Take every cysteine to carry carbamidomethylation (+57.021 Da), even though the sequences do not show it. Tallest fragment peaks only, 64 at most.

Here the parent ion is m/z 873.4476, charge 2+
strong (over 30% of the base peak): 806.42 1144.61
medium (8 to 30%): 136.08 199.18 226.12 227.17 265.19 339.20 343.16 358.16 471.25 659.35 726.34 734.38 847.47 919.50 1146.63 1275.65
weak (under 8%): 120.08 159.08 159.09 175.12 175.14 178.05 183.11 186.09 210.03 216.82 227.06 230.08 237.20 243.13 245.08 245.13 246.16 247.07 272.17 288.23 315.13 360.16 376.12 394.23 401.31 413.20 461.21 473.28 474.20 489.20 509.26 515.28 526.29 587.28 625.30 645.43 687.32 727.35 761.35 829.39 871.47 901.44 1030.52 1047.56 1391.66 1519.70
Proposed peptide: ILEDMPQIFGEQVAR (99%)
Modified residues: none
Chemical formula: C77H124N20O24S
Monoisotopic mass: 1744.8818 Da
Backbone bonds with an ion: 10 of 14
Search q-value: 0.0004
Protein match: Potassium channel tetramerisation domain containing 14 (Kctd14, A0A0U1RNG7)
Protein's organism: Mus musculus
Observed mass: 1744.881 Da
Order not fixed by the main ion series: E3-D4, G10-E11, Q12-V13
Ion assignments:
120.08: imm F
175.12: y1
199.18: a2
226.12: internal PQ
227.06: internal ED-H2O
227.17: b2
243.13: internal LE
245.08: internal ED
246.16: y2
247.07: internal DM
339.20: internal PQI
358.16: internal LED
376.12: internal EDM
471.25: b4
473.28: y4
489.20: internal LEDM
515.28: y9-H2O++
659.35: y6
687.32: y12-NH3++
806.42: y7
919.50: y8
1030.52: y9-NH3
1047.56: y9
1144.61: y10
1275.65: y11

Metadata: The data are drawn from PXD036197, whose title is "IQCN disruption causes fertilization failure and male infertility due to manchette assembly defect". This sample is of Mus musculus origin. Sample conditions: strain: C57BL/6J; material: testis; time: 8 weeks of age; extract: calmodulin immunoprecipitation eluate. The protease used was trypsin. Acquisition instrument: Q Exactive HF. These are deconvoluted peaks, so an ion of higher charge, the precursor included, can appear at its 1+ m/z.